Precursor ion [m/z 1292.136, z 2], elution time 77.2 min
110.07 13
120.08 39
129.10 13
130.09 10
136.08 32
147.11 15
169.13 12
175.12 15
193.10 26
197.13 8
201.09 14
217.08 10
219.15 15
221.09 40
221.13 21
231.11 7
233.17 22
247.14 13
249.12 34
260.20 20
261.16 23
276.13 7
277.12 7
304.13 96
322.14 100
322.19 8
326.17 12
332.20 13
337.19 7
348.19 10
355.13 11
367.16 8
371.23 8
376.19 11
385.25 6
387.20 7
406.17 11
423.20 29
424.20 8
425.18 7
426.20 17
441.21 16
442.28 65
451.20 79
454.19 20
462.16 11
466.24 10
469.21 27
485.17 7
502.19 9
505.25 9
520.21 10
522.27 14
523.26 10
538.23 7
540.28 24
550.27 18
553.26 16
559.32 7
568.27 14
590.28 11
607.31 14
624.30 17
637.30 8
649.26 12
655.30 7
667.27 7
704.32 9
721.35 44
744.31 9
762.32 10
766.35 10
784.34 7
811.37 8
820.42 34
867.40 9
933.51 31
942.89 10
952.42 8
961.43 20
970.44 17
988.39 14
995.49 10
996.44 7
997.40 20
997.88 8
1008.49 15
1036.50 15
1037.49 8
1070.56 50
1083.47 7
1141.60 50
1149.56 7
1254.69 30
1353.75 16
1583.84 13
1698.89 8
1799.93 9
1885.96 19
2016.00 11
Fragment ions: 147.11: y1 +K; 260.20: y2 +L; 607.31: y4 +W(diox)E; 721.35: y5 +N; 820.42: y6 +V; 933.51: y7 +L; 1070.56: y8 +H; 1141.60: y9 +A; 1254.69: y10 +I; 1353.75: y11 +V; 1583.84: y13 +TE; 1698.89: y14 +D; 1799.93: y15 +T; 2016.00: y17 +SE; 1008.49: y17 2+; 221.09: b2 +GY; 322.14: b3 +T; 469.21: b4 +F; 568.27: b5 +V; 655.30: b6 +S; 129.10: y1-H2O; 130.09: y1-NH3; 371.23: y3-H2O; 590.28: y4-NH3; 704.32: y5-NH3; 304.13: b3-H2O; 451.20: b4-H2O; 550.27: b5-H2O; 637.30: b6-H2O; 766.35: b7-H2O; 867.40: b8-H2O; 1083.47: b10-H2O; 193.10: a2; 441.21: a4; 540.28: a5; 217.08: int(SE); 219.15: int(FV-CO); 221.13: int(TF-CO); 231.11: int(TF-H2O); 247.14: int(FV); 249.12: int(TF); 322.19: int(IAH); 348.19: int(TFV); 110.07: Imm-H; 120.08: Imm-F; 136.08: Imm-Y
Proposed sequence: GYTFVSETDTEVIAHLVNW(diox)ELK (90%)
Modifications: dioxidation on W19
Formula: C117H175N27O39
Calculated monoisotopic mass: 2582.2540 Da
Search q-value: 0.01

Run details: The digestion used trypsin. Instrument: Q Exactive HF; fragmentation: HCD.